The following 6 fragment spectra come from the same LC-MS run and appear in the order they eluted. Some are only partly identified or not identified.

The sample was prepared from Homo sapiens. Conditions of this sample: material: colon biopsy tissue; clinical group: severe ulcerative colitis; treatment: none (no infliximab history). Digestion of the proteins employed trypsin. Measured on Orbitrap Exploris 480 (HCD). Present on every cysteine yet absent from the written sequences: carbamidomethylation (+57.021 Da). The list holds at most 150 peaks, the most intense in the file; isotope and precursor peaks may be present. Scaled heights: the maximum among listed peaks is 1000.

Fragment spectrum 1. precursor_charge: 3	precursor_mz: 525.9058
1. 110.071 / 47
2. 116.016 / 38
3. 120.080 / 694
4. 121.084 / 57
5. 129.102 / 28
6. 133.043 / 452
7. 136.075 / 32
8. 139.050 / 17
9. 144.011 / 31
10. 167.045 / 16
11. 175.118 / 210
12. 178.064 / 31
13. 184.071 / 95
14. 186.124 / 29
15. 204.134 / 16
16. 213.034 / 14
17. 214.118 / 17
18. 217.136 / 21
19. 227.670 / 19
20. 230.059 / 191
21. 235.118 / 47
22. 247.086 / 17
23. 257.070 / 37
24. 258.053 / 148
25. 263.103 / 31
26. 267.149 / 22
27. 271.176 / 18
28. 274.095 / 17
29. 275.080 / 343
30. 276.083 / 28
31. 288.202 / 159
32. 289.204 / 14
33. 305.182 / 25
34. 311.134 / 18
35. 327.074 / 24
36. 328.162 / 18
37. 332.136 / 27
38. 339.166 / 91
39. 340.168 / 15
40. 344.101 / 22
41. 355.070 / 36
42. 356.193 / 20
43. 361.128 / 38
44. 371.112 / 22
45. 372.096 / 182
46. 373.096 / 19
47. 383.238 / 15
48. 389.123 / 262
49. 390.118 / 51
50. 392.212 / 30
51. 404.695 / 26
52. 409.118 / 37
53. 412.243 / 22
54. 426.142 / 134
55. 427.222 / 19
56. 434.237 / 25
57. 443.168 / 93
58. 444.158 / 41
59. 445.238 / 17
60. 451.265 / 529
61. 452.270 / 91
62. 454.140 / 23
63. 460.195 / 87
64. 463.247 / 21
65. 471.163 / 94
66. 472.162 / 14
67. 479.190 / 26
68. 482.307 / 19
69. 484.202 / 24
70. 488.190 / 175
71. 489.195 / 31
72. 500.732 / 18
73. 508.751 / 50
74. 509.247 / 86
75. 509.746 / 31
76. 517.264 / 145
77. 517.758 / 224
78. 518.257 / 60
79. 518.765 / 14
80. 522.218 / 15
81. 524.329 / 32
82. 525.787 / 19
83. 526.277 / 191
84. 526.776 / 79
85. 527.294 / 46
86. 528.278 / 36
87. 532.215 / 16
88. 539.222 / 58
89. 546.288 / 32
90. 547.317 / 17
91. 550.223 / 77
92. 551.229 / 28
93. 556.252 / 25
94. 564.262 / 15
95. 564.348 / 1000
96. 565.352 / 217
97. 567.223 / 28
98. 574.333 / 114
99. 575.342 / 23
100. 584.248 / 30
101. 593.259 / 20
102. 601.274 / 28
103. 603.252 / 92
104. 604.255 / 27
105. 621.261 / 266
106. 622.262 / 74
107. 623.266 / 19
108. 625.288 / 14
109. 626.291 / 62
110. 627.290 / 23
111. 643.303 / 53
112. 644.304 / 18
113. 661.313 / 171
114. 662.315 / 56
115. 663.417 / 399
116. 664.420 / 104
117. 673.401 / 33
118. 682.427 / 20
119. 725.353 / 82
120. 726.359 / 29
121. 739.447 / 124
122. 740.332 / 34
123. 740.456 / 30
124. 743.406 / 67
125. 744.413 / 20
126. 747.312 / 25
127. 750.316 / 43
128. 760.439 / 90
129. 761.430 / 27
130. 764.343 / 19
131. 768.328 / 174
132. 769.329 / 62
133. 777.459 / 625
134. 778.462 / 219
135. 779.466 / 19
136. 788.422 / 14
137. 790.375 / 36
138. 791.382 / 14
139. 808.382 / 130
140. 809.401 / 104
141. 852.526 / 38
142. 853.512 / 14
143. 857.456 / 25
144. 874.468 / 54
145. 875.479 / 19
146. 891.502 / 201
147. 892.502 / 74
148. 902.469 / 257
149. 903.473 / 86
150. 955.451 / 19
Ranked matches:
1) HPDEAAFFDT[Dehydrated]ASTGK (0.80)
2) HPDEAAFFD[Dehydrated]TASTGK (0.05)
Species: Homo sapiens
Peak annotations for the leading candidate:
ion	m/z
Imm-H	110.071
Imm-F	120.080
Imm-F 13C	121.084
y1-H2O	129.102
y2-H2O	186.124
y2	204.134
b2	235.118
y3	305.182
b6++	311.134
b3-H2O	332.136
y4	392.212
y8++	404.695
y5-H2O	445.238
y5	463.247
b4	479.190
int PDEAA	484.202
y6-H2O	528.278
b5-H2O	532.215
y6	546.288
b5	550.223
b5 13C	551.229
b6-H2O	603.252
b6-H2O 13C	604.255
b6	621.261
b6 13C	622.262
b6 13C2	623.266
y7-H2O	643.303
y7-H2O 13C	644.304
y7	661.313
y7 13C	662.315
a7	740.332
b7-H2O	750.316
b7	768.328
b7 13C	769.329
y8-H2O	790.375
y8-H2O 13C	791.382
y8	808.382
y9	955.451

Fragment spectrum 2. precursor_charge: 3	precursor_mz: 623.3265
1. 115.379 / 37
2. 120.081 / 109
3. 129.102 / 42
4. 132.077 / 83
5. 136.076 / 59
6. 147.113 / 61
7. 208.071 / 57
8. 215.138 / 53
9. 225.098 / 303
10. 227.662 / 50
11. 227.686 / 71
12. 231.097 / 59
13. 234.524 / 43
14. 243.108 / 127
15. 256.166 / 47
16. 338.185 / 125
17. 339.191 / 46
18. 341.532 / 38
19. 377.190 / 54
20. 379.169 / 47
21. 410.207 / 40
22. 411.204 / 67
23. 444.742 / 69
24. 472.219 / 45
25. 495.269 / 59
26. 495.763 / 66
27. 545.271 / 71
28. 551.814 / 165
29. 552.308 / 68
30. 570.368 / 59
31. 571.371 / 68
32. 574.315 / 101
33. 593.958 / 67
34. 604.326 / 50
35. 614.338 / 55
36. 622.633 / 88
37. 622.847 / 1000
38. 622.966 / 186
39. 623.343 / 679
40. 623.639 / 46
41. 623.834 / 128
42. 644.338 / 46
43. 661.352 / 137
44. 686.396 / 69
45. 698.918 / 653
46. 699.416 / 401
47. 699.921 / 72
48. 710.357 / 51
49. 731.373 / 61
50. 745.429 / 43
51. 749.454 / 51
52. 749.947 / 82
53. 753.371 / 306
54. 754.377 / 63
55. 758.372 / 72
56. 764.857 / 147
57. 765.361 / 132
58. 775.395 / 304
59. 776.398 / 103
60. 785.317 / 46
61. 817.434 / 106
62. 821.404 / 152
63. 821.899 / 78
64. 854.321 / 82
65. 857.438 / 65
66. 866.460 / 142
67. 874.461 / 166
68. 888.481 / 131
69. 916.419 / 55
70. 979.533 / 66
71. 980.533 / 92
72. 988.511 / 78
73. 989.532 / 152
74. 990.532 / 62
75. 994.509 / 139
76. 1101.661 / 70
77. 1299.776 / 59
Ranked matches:
1) K[Carbamyl]AHLMEIQVNGGTVAEK (0.40)
Peak annotations:
ion	m/z
y1-H2O	129.102
y1	147.113
b6++	377.190
y6	604.326
y7	661.352
b6	753.371
b6 13C	754.377
y8-NH3	758.372
y8	775.395
y8 13C	776.398
y9-NH3	857.438
b7	866.460
y9	874.461
b8	994.509

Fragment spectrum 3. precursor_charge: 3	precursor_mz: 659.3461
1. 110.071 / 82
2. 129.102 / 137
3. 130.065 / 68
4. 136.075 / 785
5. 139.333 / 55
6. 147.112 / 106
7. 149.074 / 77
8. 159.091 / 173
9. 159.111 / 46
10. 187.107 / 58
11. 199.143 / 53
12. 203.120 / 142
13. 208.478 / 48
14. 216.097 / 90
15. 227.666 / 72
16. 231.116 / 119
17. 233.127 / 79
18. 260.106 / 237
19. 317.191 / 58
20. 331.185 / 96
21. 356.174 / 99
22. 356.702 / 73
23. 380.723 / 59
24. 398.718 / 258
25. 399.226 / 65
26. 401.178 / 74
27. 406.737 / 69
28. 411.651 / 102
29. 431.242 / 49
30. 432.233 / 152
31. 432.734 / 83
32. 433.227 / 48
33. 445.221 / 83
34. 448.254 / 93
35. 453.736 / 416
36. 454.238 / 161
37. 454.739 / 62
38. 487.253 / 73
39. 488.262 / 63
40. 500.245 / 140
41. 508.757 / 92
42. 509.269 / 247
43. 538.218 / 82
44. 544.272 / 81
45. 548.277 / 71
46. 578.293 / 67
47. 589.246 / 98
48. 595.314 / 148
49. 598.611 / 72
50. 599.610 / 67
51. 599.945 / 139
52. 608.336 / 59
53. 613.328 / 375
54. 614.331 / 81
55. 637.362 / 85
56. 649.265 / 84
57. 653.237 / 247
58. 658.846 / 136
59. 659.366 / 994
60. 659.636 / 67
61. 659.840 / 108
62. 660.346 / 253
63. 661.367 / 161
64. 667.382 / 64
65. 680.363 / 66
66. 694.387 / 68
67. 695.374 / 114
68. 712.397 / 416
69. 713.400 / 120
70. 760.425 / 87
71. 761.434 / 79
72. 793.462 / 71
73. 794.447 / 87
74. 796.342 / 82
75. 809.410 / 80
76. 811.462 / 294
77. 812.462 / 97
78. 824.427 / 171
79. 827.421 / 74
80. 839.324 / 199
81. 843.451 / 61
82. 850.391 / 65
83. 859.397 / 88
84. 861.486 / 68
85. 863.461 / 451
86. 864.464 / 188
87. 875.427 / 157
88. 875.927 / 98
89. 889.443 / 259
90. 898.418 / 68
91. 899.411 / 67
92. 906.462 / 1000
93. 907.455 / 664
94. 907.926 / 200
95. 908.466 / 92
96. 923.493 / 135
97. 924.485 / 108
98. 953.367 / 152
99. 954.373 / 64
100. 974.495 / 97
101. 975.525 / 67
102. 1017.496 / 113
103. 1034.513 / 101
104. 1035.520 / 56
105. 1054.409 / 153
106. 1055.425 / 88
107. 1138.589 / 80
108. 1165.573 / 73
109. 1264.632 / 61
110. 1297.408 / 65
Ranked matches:
1) VSQGQLVVMQPEK[Carbamyl]FQSK (0.90)
Mods: carbamylation on K13 | Precursor error: -1.6 ppm | Explained intensity: 34% | Bonds covered: 11 of 16 | Species: Homo sapiens
Peak annotations:
ion	m/z
y1-H2O	129.102
y1	147.112
a2	159.111
b2	187.107
int SQGQ	401.178
y7-NH3++	445.221
y7++	453.736
y7++ 13C	454.238
y7++ 13C2	454.739
b5	500.245
y8-H2O++	508.757
y4	509.269
b6-H2O	595.314
b6	613.328
b6 13C	614.331
y5	680.363
b7-H2O	694.387
b7-NH3	695.374
b7	712.397
b7 13C	713.400
b8-H2O	793.462
b8-NH3	794.447
y6	809.410
b8	811.462
b8 13C	812.462
y7-NH3	889.443
y7	906.462
y8-NH3	1017.496
y8	1034.513
y8 13C	1035.520
y9	1165.573
y10	1264.632

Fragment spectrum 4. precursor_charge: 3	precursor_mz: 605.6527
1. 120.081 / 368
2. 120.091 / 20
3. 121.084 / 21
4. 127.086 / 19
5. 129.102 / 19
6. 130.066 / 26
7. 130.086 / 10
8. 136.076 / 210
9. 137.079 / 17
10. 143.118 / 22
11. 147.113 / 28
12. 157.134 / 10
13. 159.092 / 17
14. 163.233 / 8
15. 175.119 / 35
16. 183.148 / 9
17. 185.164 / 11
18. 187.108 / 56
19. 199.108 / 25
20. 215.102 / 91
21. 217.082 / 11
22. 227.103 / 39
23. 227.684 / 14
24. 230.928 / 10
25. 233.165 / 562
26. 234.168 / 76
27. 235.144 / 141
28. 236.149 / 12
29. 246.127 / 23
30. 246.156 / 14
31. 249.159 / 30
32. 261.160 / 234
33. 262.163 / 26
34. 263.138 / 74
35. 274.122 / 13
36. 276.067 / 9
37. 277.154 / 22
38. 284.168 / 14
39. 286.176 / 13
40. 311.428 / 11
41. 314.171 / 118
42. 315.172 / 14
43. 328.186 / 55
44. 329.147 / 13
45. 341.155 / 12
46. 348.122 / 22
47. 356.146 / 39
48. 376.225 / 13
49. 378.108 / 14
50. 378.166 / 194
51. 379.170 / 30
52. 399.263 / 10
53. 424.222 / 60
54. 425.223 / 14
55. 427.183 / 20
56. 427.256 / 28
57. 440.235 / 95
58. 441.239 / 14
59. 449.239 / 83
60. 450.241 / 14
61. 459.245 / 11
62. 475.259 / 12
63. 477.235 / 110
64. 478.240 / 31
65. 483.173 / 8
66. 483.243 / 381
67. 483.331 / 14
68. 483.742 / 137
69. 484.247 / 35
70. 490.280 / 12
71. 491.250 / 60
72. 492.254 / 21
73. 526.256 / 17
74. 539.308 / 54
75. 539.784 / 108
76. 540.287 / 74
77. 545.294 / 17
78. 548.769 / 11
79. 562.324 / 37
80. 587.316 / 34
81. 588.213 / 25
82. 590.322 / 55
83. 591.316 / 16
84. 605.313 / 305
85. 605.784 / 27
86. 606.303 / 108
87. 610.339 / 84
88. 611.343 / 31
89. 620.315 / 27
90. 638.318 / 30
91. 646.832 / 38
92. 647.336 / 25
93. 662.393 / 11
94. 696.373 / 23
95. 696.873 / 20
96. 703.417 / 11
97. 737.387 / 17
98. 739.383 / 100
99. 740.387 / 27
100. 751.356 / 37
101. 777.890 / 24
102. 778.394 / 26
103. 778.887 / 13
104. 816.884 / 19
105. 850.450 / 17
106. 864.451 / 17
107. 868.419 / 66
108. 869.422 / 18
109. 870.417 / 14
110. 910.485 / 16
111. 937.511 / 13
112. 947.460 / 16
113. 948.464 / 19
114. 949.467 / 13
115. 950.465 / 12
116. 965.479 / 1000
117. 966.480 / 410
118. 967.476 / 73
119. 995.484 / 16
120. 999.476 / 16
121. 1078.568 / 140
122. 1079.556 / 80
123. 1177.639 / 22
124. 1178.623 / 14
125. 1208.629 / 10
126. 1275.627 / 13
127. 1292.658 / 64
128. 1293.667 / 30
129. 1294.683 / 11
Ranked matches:
1) FIYVDVLPEEAVGHAR (0.99)
Mods: none | Precursor error: -0.0 ppm | Explained intensity: 79% | Bonds covered: 13 of 15 | Species: Homo sapiens
Peak annotations:
ion	m/z
Imm-F	120.081
Imm-F 13C	121.084
Imm-Y	136.076
Imm-Y 13C	137.079
y1	175.119
int VD-CO	187.108
int PE-CO	199.108
int VD	215.102
int PE	227.103
a2	233.165
a2 13C	234.168
int YV-CO	235.144
int YV-CO 13C	236.149
y2	246.156
int IY-CO	249.159
b2	261.160
b2 13C	262.163
int YV	263.138
int IY	277.154
int VDV	314.171
int VDV 13C	315.172
int DVL	328.186
int PEE	356.146
int IYV	376.225
int YVD	378.166
int YVD 13C	379.170
b3	424.222
b3 13C	425.223
int PEEA	427.183
int VDVL	427.256
y4	440.235
y4 13C	441.239
int YVDV	477.235
int YVDV 13C	478.240
y9++	483.243
y9++ 13C	483.742
y9++ 13C2	484.247
int IYVD	491.250
int IYVD 13C	492.254
y5	539.308
y10++	539.784
y10++ 13C	540.287
y6	610.339
y6 13C	611.343
b5	638.318
y12++	646.832
y12++ 13C	647.336
y13++	696.373
y13++ 13C	696.873
b6	737.387
y7	739.383
y7 13C	740.387
y8	868.419
y8 13C	869.422
y9-H2O	947.460
y9-H2O 13C	948.464
y9-H2O 13C2	949.467
y9-H2O 13C3	950.465
y9	965.479
y9 13C	966.480
y9 13C2	967.476
y10	1078.568
y11	1177.639
y12-NH3	1275.627
y12	1292.658
y12 13C	1293.667

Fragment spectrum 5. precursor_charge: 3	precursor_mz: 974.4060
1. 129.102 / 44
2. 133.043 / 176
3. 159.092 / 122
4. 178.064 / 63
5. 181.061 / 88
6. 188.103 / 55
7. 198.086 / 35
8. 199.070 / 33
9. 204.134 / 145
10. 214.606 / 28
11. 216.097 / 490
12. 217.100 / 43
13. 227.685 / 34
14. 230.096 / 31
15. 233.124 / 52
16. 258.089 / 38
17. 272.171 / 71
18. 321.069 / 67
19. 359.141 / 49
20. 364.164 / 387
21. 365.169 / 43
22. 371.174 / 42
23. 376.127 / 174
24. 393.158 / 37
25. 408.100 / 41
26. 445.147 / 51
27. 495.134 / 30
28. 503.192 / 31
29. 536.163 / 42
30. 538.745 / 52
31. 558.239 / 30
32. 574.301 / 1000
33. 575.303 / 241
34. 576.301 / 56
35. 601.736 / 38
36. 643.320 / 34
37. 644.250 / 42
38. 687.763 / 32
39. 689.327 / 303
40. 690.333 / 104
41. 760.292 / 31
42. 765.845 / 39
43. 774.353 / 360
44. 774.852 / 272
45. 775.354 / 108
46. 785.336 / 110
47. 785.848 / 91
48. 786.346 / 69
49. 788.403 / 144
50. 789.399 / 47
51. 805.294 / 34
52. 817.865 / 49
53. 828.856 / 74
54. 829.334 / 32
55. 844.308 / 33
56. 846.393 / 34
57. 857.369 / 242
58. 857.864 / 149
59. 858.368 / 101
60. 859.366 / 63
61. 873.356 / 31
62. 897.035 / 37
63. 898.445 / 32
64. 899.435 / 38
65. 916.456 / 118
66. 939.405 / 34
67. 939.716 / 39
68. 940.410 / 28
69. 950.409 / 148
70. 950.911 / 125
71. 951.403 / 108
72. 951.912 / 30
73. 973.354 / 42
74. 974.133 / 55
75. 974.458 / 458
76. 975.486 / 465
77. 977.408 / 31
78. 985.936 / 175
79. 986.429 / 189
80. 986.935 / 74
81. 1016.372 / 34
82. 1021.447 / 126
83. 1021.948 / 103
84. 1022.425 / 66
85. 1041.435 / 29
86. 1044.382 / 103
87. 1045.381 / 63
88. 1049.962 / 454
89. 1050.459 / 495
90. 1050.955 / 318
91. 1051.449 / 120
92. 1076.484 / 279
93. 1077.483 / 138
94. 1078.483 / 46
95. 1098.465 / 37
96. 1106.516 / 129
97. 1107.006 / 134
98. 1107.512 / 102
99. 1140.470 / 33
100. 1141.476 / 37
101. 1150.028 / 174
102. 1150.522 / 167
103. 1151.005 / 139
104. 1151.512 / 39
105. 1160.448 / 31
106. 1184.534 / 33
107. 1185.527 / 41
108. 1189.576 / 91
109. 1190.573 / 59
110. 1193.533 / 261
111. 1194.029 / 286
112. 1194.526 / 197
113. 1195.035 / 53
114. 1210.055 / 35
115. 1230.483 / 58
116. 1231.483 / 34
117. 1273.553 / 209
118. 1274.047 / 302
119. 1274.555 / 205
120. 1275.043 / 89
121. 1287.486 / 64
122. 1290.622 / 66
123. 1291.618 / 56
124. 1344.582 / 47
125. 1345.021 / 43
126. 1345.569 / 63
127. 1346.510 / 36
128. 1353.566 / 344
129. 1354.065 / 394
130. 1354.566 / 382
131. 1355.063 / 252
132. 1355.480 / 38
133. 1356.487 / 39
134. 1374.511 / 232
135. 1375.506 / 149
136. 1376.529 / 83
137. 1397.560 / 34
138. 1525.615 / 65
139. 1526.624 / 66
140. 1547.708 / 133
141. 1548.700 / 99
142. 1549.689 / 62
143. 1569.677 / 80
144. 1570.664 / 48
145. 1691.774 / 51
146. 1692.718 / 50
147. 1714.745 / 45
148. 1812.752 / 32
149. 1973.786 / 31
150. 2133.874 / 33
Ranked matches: unknown

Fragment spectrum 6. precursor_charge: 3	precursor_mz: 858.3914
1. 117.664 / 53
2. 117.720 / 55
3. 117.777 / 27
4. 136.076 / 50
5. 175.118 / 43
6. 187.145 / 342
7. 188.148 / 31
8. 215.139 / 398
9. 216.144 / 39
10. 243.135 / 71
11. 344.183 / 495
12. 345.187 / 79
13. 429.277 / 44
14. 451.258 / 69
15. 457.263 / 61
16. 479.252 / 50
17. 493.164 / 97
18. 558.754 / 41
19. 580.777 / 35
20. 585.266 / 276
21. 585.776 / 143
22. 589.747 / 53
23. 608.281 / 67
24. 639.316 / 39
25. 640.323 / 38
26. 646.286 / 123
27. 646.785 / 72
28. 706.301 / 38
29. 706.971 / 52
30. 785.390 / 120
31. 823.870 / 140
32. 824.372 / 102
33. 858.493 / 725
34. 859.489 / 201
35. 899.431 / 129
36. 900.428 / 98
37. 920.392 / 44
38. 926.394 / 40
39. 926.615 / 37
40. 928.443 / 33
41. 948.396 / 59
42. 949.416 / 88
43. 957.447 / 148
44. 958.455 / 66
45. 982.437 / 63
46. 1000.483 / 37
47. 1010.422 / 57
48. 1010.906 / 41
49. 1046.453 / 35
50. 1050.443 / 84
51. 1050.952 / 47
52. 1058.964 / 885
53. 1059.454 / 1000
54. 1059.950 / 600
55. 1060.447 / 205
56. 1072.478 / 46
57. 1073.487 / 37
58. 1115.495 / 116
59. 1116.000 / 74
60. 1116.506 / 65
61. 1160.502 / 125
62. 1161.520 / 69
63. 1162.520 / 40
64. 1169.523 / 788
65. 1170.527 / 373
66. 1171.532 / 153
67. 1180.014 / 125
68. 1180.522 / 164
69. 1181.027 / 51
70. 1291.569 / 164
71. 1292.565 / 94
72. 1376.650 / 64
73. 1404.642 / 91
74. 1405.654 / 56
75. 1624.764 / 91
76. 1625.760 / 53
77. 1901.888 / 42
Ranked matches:
1) TLEIPGNSDPNMIPDGDFNSYVR plus a sodium ion in place of a proton (+21.982 Da), site not determined (0.90)
Peak annotations:
ion	m/z
Imm-Y	136.076
y1	175.118
a2	187.145
a2 13C	188.148
b2	215.139
b2 13C	216.144
int LE	243.135
b3	344.183
b3 13C	345.187
b4	457.263
int PGNSD[Cation:Na]	493.164
y10++	585.266
y6	785.390
b9	949.416
y8	957.447
y8 13C	958.455
y18++	1010.422
y19-NH3++	1050.443
y19-NH3++ 13C	1050.952
y19++	1058.964
y9	1072.478
y9 13C	1073.487
y20++	1115.495
y20++ 13C	1116.000
y20++ 13C2	1116.506
b11	1160.502
y10	1169.523
y10 13C	1170.527
y10 13C2	1171.532
y21++	1180.014
y21++ 13C	1180.522
y21++ 13C2	1181.027
b12	1291.569
b12 13C	1292.565
a13	1376.650
b13	1404.642
b13 13C	1405.654
y14	1624.764
y14 13C	1625.760